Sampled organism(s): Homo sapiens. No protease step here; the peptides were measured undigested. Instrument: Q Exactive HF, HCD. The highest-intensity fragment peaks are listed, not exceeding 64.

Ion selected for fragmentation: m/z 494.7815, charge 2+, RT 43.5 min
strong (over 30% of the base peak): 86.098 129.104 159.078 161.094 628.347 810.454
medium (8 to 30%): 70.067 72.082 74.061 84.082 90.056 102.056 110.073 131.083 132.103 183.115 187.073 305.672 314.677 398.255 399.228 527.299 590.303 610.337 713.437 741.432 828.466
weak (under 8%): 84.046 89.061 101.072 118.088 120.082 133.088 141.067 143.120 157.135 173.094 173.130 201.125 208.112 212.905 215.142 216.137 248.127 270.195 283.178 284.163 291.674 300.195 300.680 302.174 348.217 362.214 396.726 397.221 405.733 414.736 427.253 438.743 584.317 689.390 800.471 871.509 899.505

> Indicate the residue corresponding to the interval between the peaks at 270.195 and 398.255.
Subtraction gives 128.060, which matches the residue mass of glutamine (Q) (128.059).

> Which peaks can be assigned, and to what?
y1 at 90.056 | y2 at 161.094 | y3 at 248.127 | b2 at 270.195 | b3 at 398.255 | b4 at 527.299 | b5 at 628.347 | b5^2 at 314.677 | b6 at 741.432 | b7 at 828.466 | b7^2 at 414.736 | b8 at 899.505 | b5-H2O at 610.337 | b5-H2O^2 at 305.672 | b6-H2O^2 at 362.214 | b7-H2O at 810.454 | b7-H2O^2 at 405.733 | a6 at 713.437 | a7 at 800.471 | a8 at 871.509 | SA-CO internal at 131.083 | SA-H2O internal at 141.067 | SA internal at 159.078 | LS-CO internal at 173.130 | LS-H2O internal at 183.115 | LS internal at 201.125 | TL internal at 215.142 | TLS-H2O internal at 284.163 | TLS internal at 302.174 | imm(T) at 74.061 | imm(E-H2O) at 84.046 | imm(L/I) at 86.098 | imm(Q) at 101.072 | imm(E) at 102.056

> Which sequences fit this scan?
RLQETLSAA
Posterior probability: 0.99
Lower-ranked matches: none close